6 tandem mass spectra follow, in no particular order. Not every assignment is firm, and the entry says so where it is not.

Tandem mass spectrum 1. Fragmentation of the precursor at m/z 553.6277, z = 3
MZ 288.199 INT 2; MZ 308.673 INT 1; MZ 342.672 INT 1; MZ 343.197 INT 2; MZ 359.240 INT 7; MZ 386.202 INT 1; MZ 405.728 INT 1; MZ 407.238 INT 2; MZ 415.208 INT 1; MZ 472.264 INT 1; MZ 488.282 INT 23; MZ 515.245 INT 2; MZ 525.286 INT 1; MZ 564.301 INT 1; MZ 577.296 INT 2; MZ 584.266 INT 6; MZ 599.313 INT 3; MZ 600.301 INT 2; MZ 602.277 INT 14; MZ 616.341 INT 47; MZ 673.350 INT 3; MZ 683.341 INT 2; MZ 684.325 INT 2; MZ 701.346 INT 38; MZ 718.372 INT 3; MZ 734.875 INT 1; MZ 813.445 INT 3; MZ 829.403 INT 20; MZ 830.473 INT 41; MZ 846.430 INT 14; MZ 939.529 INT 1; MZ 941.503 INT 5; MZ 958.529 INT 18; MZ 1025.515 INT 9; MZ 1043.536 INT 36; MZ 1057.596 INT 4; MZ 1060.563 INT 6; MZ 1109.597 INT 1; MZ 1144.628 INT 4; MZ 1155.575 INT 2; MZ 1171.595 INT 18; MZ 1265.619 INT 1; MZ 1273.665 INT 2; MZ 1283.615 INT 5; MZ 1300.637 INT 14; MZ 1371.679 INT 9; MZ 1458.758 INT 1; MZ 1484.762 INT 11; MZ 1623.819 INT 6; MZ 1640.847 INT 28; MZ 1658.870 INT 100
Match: KQEESVQK(+86.04)QEAIR
Confidence: 0.90
Peaks accounted for: y2 at 288.20, y5²⁺ at 308.67, internal QK(+86.04) at 343.20, y3 at 359.24, b3 at 386.20, b7²⁺ at 415.21, y4 at 488.28, b4 at 515.25, y9-NH3²⁺ at 564.30, b9-H2O²⁺ at 577.30, b5-H2O at 584.27, y5-NH3 at 599.31, internal QK(+86.04)QE at 600.30, b5 at 602.28, y5 at 616.34, a6 at 673.35, b6-H2O at 683.34, b6-NH3 at 684.33, b6 at 701.35, y6-NH3 at 813.45, b7 at 829.40, y6 at 830.47, y7-NH3 at 941.50, y7 at 958.53, b8-H2O at 1025.52, b8 at 1043.54, y8 at 1057.60, y9 at 1144.63, b9 at 1171.60, y10 at 1273.67, b10-NH3 at 1283.62, b10 at 1300.64, b11 at 1371.68, b12 at 1484.76, p at 1658.87

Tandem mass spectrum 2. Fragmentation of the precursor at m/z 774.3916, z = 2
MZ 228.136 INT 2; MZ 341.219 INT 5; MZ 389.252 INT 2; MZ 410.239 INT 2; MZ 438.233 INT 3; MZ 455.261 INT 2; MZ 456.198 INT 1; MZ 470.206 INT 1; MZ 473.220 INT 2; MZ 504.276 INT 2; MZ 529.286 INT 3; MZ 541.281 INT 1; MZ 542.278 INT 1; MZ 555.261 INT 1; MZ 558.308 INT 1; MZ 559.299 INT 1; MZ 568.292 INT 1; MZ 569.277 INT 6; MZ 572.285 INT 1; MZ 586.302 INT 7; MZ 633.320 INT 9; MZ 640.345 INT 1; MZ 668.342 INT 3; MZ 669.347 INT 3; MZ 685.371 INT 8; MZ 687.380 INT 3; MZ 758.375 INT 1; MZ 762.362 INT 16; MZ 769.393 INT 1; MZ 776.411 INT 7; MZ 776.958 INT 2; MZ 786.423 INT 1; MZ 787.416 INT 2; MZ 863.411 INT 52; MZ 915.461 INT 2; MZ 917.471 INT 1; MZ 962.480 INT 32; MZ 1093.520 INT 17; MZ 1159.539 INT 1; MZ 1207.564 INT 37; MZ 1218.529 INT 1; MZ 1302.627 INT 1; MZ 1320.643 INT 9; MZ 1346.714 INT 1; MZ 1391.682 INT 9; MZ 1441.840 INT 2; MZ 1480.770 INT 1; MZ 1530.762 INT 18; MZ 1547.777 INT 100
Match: GVAINMVTEEDK(+86.04)R
Confidence: 0.90
Peaks accounted for: b3 at 228.14, b4 at 341.22, y2 at 389.25, b5-NH3 at 438.23, b5 at 455.26, y3 at 504.28, a6 at 558.31, b6-H2O at 568.29, b6-NH3 at 569.28, b6 at 586.30, y4 at 633.32, b7-NH3 at 668.34, b7 at 685.37, y5 at 762.36, b8-NH3 at 769.39, b8 at 786.42, y6 at 863.41, b9 at 915.46, y7 at 962.48, y8 at 1093.52, b11 at 1159.54, y9 at 1207.56, y10-H2O at 1302.63, y10 at 1320.64, y11 at 1391.68, p at 1547.78

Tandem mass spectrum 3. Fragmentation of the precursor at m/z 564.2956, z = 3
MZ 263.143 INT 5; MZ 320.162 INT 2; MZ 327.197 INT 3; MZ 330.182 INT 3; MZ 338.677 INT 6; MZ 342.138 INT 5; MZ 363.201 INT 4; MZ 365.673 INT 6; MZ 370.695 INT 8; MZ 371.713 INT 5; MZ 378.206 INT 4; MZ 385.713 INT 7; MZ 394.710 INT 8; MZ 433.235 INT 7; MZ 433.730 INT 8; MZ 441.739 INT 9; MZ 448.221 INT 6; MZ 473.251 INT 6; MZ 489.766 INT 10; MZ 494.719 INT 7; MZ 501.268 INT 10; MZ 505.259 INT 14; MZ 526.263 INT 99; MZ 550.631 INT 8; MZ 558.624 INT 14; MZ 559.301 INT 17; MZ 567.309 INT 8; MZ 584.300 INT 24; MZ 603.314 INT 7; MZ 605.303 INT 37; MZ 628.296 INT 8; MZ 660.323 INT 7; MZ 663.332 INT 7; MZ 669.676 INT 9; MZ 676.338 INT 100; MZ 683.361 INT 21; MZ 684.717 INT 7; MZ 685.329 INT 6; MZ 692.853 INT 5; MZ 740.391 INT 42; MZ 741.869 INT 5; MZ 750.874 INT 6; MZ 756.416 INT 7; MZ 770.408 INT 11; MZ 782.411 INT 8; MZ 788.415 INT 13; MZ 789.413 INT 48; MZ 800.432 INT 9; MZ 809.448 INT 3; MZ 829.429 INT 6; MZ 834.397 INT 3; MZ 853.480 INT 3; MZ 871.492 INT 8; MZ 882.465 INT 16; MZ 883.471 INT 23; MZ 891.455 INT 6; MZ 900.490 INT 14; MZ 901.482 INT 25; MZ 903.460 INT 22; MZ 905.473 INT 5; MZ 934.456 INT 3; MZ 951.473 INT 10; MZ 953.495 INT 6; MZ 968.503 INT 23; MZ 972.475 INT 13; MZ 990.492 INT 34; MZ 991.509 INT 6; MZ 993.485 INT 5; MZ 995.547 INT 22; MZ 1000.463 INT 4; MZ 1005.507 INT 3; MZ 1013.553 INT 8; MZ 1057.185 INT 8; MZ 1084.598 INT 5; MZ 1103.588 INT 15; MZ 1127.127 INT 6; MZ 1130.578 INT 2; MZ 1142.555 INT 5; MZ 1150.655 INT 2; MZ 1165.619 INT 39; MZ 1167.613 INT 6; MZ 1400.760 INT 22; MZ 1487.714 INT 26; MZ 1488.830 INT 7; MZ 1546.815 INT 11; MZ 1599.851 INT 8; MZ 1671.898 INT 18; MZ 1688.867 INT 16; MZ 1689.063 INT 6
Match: KIGDTSVSYK(+86.04)YTSR
Confidence: 0.40
Peaks accounted for: y3 at 363.20, y5²⁺ at 370.70, b8-H2O²⁺ at 385.71, b8²⁺ at 394.71, y4 at 526.26, p-NH3³⁺ at 558.62, b6-H2O at 584.30, internal SYK(+86.04)Y at 628.30, b7-H2O at 683.36, y5 at 740.39, b8-H2O at 770.41, b8 at 788.42, y6 at 903.46, b9-NH3 at 934.46, b9 at 951.47, y7-H2O at 972.48, y7 at 990.49, b10 at 1165.62

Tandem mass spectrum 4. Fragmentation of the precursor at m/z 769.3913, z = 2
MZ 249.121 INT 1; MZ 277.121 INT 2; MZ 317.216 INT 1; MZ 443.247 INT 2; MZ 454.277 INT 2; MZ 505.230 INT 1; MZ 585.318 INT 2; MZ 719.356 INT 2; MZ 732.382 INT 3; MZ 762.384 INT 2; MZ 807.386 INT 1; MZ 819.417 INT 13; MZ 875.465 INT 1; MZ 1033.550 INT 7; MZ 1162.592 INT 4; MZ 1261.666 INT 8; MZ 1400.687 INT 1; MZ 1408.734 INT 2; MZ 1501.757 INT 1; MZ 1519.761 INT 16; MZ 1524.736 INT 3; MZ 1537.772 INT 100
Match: EFVEK(+86.04)SFMHIGK
Confidence: 0.90
Peaks accounted for: a2 at 249.12, b2 at 277.12, y3 at 317.22, internal VEK(+86.04) at 443.25, y4 at 454.28, b4 at 505.23, y5 at 585.32, b5 at 719.36, y6 at 732.38, y7 at 819.42, y8 at 1033.55, y9 at 1162.59, y10 at 1261.67, y11 at 1408.73, p at 1537.77

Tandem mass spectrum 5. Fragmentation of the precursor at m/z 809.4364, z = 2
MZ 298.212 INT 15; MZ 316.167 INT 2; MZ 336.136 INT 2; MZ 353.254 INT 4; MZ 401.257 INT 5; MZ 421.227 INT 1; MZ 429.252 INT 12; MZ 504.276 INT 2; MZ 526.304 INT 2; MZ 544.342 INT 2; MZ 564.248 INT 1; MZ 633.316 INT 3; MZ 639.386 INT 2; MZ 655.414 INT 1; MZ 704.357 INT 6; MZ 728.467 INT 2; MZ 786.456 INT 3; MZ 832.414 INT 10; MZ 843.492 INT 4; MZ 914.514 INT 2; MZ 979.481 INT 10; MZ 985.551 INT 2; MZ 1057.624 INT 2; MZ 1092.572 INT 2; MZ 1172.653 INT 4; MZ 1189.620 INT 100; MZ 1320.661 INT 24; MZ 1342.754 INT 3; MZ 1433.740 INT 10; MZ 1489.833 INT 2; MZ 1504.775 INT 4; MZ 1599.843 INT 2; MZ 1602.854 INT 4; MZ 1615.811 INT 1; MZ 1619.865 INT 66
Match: IALMPLFQAEK(+86.04)DR
Confidence: 0.90
Peaks accounted for: b3 at 298.21, internal ALM at 316.17, a4 at 401.26, b4 at 429.25, y3 at 504.28, b5 at 526.30, y4 at 633.32, b6 at 639.39, y5 at 704.36, b7 at 786.46, y6 at 832.41, b8 at 914.51, y7 at 979.48, b9 at 985.55, y8 at 1092.57, y9 at 1189.62, y10 at 1320.66, y11 at 1433.74, y12 at 1504.78

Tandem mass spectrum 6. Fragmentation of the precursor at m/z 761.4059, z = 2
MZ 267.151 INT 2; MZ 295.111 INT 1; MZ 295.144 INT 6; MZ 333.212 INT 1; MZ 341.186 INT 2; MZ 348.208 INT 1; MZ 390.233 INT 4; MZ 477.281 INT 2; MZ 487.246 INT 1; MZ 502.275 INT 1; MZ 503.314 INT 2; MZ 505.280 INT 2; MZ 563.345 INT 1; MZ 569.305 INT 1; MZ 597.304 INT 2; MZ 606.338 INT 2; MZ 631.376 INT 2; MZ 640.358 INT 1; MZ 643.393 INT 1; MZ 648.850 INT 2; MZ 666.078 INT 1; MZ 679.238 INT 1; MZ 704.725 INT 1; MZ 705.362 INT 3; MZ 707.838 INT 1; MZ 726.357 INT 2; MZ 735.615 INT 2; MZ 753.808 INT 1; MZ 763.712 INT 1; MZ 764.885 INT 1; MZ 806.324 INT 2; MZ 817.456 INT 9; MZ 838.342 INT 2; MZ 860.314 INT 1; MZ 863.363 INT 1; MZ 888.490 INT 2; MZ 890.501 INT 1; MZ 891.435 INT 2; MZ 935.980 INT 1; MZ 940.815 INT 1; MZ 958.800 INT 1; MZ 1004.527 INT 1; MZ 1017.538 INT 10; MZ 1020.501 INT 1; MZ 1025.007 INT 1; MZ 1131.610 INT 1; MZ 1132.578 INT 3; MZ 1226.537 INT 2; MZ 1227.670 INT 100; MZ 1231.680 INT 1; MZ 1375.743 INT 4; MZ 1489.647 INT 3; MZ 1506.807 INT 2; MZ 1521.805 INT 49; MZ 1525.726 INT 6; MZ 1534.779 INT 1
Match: FFPLEAWQIGK(+58.01)K
Confidence: 0.70
Runners-up: FFPLEAWQIGKK(+58.01), 0.05
The doubt is over which residue is modified.
Peaks accounted for for the first candidate: a2 at 267.15, b2 at 295.14, y2 at 333.21, y3 at 390.23, a4 at 477.28, y4 at 503.31, b4 at 505.28, internal PLEAW at 597.30, y5 at 631.38, b6 at 705.36, y6 at 817.46, y7 at 888.49, b7 at 891.44, y8 at 1017.54, b9 at 1132.58, y10 at 1227.67, p at 1521.81

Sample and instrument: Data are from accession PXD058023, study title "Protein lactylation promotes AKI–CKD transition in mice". Organism(s): Mus musculus. Peptides were generated by digestion with trypsin. MS/MS acquired on timsTOF Pro. The software merged each recognised isotope cluster into one peak at charge 1.